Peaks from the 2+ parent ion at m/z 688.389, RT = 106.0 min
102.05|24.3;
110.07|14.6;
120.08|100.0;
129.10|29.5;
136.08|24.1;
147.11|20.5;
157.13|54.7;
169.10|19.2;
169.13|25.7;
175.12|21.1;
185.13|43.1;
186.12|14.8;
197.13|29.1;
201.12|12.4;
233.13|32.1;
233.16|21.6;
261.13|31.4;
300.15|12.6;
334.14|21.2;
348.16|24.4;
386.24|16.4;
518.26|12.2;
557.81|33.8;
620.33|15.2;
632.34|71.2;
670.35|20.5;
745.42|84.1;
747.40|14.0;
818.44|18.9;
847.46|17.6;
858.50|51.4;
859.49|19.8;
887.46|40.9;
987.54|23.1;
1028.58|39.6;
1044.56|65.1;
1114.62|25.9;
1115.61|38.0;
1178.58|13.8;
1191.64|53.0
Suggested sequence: ALFGELLSEIQR, probability 0.90
PTMs: none | Formula: C62H102N16O19 | Share of listed intensity explained: 52% | Bond coverage: 7 of 11 | Observed mass: 1374.763 Da
Explained peaks: 102.05 is E immonium; 120.08 is F immonium; 157.13 is a2; 175.12 is y1; 185.13 is b2; 201.12 is internal-LS; 300.15 is internal-GEL; 334.14 is internal-FGE; 518.26 is b5; 632.34 is y5; 745.42 is y6; 858.50 is y7; 987.54 is y8; 1044.56 is y9; 1191.64 is y10

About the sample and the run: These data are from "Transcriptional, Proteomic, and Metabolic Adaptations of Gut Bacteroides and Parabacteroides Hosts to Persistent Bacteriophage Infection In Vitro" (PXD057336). Proteins were cut into peptides with trypsin. Fragment spectra were generated by HCD and measured on Orbitrap Exploris 480.